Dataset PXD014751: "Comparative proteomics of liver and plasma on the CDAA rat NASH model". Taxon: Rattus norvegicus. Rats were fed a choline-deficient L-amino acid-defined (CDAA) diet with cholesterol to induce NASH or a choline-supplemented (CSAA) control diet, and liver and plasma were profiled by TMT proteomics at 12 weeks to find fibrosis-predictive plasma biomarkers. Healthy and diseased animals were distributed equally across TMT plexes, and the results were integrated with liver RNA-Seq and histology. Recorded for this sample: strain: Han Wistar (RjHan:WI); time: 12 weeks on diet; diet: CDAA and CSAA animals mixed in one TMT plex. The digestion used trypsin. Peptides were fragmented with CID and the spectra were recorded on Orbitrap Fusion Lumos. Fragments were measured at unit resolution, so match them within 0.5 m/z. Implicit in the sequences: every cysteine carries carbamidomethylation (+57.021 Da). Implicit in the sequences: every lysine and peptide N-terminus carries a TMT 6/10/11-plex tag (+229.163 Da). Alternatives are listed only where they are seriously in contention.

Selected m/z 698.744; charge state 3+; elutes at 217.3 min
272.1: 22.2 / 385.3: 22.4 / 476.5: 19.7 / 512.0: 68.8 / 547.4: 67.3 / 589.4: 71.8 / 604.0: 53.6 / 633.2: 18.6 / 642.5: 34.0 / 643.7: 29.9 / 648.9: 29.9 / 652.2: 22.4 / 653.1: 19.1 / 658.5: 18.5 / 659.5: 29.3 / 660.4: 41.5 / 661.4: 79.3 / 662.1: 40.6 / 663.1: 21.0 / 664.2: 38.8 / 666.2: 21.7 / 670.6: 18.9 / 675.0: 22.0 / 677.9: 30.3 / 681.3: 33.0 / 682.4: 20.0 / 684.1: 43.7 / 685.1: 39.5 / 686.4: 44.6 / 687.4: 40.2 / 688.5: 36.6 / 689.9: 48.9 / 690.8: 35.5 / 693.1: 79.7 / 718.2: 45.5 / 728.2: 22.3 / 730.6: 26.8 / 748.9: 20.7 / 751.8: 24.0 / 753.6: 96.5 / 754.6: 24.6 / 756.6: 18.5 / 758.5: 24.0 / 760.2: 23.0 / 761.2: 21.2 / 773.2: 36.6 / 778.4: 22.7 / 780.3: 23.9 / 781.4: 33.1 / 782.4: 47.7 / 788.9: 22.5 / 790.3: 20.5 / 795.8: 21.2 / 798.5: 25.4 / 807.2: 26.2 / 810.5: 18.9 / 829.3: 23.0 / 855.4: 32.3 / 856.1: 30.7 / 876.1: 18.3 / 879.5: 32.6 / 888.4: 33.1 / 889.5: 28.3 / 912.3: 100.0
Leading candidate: SVIIHTAAALDIAGFLPR (0.99)
Mods: only the fixed ones | Molecular formula: C94[13C]4H161N24[15N]O25 | Backbone bonds with an ion: 12 of 17 | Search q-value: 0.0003 | Neutral mass: 2093.210 Da | Peptide ends: one end was not made by the enzyme
Assigned peaks:
b16^2	912.3
b13^2	753.6
precursor-H2O^3	693.1
b11^2	661.4
y5	589.4
b8^2	512.0
b9^2	547.4
b10^2	604.0
b14^2	782.4
b12^2	718.2
y6	660.4
y7 or b14-H2O^2	773.2
b4	642.5
y8	888.4
b15^2	855.4
y3	385.3
y2	272.1
b7^2	476.5
y13^2	658.5